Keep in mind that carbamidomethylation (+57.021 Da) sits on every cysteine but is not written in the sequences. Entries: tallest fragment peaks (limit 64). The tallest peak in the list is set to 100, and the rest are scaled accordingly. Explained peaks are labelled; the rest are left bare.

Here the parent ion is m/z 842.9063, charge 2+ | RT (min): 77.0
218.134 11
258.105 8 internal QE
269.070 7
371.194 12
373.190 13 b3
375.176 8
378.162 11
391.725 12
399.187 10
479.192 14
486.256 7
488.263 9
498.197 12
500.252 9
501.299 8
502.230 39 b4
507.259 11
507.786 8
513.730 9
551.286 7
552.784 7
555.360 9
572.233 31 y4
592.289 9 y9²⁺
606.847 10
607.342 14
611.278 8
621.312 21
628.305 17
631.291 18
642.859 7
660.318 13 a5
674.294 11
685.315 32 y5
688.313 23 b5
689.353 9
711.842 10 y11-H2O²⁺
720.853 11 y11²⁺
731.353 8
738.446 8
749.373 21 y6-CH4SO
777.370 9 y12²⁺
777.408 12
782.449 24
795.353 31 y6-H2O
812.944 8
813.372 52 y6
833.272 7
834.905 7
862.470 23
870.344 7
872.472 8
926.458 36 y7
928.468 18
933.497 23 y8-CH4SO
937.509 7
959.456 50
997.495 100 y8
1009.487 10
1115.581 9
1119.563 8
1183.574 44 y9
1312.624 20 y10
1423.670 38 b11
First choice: MIQEWALQLYM[+15.9949]DK
Match confidence: secure, 99%
Elemental formula: C76H117N17O22S2; Theoretical neutral mass: 1683.8001 Da; Precursor mass error: -1.2 ppm; Matched intensity: 52%; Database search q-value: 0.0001; From protein: Vitellogenin-1-like (LOC116055247, A0A8D0DBR7); Residues: 532-544

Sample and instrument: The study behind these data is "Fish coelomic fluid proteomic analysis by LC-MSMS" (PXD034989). The protease used was trypsin. Instrument used: timsTOF Pro.